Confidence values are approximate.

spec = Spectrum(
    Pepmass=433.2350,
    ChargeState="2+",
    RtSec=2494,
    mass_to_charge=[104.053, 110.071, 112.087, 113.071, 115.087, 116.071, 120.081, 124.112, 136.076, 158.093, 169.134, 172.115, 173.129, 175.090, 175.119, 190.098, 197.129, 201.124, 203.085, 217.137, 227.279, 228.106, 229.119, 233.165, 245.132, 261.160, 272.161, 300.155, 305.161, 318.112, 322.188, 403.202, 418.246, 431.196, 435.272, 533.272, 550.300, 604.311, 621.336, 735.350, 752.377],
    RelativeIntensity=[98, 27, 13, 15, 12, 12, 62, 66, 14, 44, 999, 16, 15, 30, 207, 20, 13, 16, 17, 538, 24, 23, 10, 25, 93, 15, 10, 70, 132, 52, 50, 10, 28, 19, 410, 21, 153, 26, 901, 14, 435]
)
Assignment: LMADLFR
Estimated probability: 0.99
Precursor mass error: +3.1 ppm
Share of listed intensity explained: 73%
Bond coverage: 6 of 6
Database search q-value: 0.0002
Specificity: one end was not made by the enzyme
Order not fixed by the main ion series: none
Peak assignments: 621.336 -> y5, 217.137 -> a2, 752.377 -> y6, 435.272 -> y3, 175.119 -> y1, 550.300 -> y4, 305.161 -> y2-NH3, 104.053 -> Imm-M, 245.132 -> b2, 300.155 -> internal ADL, 120.081 -> Imm-F, 318.112 -> internal MAD, 322.188 -> y2, 158.093 -> y1-NH3, 175.090 -> internal MA-CO, 418.246 -> y3-NH3, 604.311 -> y5-NH3, 233.165 -> internal LF-CO, 533.272 -> y4-NH3, 431.196 -> b4, 203.085 -> internal MA, 201.124 -> internal DL-CO, 261.160 -> internal LF, 735.350 -> y6-NH3, 112.087 -> Imm-R-NH3, 229.119 -> internal DL, 403.202 -> a4

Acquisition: The proteins underwent trypsin digestion. Fragmentation | HCD.